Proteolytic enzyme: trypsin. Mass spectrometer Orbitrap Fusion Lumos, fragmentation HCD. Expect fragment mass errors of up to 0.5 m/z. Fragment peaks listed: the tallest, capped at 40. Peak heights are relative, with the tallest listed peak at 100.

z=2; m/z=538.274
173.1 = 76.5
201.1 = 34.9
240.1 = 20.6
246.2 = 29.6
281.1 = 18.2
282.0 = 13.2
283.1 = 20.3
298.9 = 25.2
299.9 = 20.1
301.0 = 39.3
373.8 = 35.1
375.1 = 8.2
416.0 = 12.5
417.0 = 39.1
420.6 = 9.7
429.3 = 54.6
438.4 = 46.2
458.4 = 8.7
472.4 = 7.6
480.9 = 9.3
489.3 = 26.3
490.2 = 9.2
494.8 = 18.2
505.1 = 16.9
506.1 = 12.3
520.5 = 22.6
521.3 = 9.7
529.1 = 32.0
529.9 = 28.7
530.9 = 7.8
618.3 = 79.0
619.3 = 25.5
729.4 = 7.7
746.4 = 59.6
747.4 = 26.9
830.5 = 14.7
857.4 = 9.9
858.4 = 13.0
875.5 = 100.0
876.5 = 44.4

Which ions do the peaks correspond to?
246.2  y2 +AR
375.1  y3 +E
489.3  y4 +N
618.3  y5 +E
746.4  y6 +K
373.8  y6++
875.5  y7 +E
438.4  y7++
494.8  y8++ +L
201.1  b2 +SL
830.5  b7
472.4  y4-NH3
729.4  y6-NH3
857.4  y7-H2O
858.4  y7-NH3
173.1  a2
529.1  parent-H2O++
490.2  y4 isotope
619.3  y5 isotope
747.4  y6 isotope
876.5  y7 isotope

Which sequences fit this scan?
SLEKENEAR (near certain)

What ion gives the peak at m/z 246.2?
m/z: 246.2 | Ion: y2 | Description: the last 2 residues (AR), charge 1+

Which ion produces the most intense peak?
The ion y7 gives the peak at m/z 875.5; it corresponds to the last 7 residues (EKENEAR), charge 1+.

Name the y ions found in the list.
y2, y3, y4, y5, y6, y7 and y8.

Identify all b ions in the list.
b2 and b7.